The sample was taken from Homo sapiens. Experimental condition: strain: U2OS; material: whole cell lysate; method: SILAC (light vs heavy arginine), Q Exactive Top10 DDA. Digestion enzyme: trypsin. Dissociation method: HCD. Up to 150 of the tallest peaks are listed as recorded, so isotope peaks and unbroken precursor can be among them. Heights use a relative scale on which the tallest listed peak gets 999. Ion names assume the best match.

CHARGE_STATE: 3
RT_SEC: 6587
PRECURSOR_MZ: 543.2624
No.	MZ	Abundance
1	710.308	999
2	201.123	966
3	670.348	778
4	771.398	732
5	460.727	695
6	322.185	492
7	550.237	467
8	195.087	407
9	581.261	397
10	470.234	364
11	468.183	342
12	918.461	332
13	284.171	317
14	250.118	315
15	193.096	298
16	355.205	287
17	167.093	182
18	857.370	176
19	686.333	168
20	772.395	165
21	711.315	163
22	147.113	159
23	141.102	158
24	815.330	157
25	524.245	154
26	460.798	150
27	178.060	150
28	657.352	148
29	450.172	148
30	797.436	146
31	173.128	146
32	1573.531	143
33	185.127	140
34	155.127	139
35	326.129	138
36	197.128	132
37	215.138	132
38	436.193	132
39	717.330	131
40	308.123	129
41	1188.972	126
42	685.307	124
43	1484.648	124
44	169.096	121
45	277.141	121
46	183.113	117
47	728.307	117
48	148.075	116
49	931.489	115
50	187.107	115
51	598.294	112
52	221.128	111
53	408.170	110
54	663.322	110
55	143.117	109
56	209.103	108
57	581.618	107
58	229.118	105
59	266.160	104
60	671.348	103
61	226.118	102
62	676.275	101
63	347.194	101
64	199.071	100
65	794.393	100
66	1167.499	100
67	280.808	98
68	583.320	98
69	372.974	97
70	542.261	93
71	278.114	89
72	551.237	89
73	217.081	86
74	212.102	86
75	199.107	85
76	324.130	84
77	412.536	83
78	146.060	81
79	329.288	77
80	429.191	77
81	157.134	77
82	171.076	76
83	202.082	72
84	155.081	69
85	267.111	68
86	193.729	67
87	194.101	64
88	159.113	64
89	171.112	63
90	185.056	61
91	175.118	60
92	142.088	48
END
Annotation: y1 at 147.113; a2 at 167.093; b2 at 195.087; y2-H2O at 266.160; y2 at 284.171; internal DAH at 324.130; y3 at 355.205; b8^2 at 429.191; b5-H2O at 450.172; b5 at 468.183; y4 at 470.234; b6 at 581.261; y5 at 583.320; y6 at 670.348; y6 isotope at 671.348; b7 at 710.308; b7 isotope at 711.315; y7 at 771.398; y7 isotope at 772.395; b8 at 857.370; y8 at 918.461
Matches:
* GHN(deam)GTIEFTSLDAHK (prob. 99%)
Precursor mass error: +1.0 ppm
Matched intensity: 38%
Backbone bonds with an ion: 11 of 14
Taxon: Homo sapiens
Neutral mass: 1626.765 Da
Order taken from the database: G1-H2, N3-T5